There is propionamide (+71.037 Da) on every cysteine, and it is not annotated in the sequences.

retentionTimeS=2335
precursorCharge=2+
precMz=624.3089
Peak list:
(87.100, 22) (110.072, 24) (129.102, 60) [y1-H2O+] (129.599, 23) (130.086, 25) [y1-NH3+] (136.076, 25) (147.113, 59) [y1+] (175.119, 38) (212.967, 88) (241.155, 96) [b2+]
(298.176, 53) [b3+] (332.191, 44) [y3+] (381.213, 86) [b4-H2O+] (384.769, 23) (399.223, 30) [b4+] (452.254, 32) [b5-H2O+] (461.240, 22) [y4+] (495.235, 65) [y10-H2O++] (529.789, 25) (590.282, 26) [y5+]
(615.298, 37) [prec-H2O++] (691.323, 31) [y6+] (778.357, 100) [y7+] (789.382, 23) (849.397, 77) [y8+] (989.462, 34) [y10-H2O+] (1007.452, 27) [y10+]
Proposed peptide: (fo)-VLGTASTEEGQK [very likely, 90%]
Molecular formula: C51H86N14O22
Calculated mass: 1246.6041 Da
Precursor error: -0.7 ppm
Bond coverage: 9 of 11
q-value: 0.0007

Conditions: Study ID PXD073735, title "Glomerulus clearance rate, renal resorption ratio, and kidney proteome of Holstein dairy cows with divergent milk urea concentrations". Taxonomy: Bos taurus. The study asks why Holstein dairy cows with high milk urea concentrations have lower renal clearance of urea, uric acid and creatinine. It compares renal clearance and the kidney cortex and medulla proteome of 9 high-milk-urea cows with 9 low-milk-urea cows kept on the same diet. The sample: strain: German Holstein; material: kidney cortex and medulla; medium: total mixed ration, 15% crude protein. The digestion used trypsin. Tandem mass spectra were obtained on Q Exactive HF.